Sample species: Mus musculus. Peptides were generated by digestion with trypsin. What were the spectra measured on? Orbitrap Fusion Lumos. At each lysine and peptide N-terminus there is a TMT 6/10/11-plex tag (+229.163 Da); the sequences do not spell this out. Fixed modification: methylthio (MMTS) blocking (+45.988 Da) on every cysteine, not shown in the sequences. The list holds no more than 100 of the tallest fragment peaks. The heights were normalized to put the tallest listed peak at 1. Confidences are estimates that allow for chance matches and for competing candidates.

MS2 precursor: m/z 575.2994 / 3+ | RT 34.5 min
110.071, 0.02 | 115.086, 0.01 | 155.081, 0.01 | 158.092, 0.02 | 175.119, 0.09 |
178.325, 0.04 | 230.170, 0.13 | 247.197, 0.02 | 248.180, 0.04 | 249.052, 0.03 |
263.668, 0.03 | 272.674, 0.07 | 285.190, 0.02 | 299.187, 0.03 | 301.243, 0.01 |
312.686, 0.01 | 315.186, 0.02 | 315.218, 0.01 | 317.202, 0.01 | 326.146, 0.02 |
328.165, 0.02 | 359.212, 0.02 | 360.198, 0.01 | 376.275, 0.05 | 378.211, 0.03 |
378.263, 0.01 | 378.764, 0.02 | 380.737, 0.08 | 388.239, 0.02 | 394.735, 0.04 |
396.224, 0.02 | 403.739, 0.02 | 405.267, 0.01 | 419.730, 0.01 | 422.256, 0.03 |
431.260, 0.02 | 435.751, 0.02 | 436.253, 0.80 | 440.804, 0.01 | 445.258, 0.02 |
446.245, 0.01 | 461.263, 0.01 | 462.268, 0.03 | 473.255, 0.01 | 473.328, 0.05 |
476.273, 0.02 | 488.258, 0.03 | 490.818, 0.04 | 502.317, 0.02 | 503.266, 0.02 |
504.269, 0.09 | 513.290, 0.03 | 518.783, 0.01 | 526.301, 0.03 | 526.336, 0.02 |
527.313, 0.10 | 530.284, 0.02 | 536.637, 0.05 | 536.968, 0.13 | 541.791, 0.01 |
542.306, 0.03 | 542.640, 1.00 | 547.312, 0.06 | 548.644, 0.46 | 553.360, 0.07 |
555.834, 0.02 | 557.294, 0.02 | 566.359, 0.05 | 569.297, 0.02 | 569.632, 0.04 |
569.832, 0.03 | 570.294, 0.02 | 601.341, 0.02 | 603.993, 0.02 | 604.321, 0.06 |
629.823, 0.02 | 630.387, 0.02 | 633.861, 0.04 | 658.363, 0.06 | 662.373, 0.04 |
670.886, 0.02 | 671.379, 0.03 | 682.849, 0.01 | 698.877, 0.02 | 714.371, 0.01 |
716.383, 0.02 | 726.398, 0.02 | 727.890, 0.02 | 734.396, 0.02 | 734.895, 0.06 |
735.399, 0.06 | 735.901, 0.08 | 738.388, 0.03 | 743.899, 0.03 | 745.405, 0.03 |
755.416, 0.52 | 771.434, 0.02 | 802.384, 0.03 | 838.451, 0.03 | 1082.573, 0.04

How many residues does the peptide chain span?
13 residues long.

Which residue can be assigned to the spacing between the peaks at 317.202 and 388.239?
Between the peaks lies a gap of 71.037, matching alanine (A), for which the residue mass is 71.037.

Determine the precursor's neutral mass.
Take the m/z, subtract 1.00728, multiply what remains by 3, and you get 1722.876 Da.

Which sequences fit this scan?
SARPFT[+79.9663]PGLQGQR
Estimated probability: 0.99

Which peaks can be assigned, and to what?
- int(PG), 155.081
- y1-NH3, 158.092
- y1, 175.119
- tag ion, 230.170
- b3-H2O²⁺, 263.668
- b3²⁺, 272.674
- b4-NH3²⁺, 312.686
- b1, 317.202
- y3, 360.198
- y7²⁺, 378.211
- b2, 388.239
- b5²⁺, 394.735
- int(PGLQ), 396.224
- y8-H3PO4²⁺, 419.730
- b6-H3PO4²⁺, 436.253
- y4, 488.258
- b8-H3PO4²⁺, 513.290
- b3-NH3, 527.313
- y10-H3PO4²⁺, 541.791
- prec-H3PO4³⁺, 542.640
- prec-H2O³⁺, 569.297
- prec-H2O³⁺+i, 569.632
- b9-H3PO4²⁺, 569.832
- y5, 601.341
- b10-H3PO4²⁺, 633.861
- y6, 658.363
- b11-H3PO4²⁺, 662.373
- b10²⁺, 682.849
- b12-H3PO4²⁺, 726.398
- y7-NH3, 738.388
- y7, 755.416
- b5-NH3, 771.434
- y8-H3PO4, 838.451
- y10-H3PO4, 1082.573

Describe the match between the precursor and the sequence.
From the calculated m/z, 575.2996, an error of -0.3 ppm follows.

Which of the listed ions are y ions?
y1, y3, y4, y5, y6 and y7.

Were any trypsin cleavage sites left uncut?
No, none.

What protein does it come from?
Synaptopodin 2-like protein (Synpo2l, Q8BWB1), residues 464 to 476.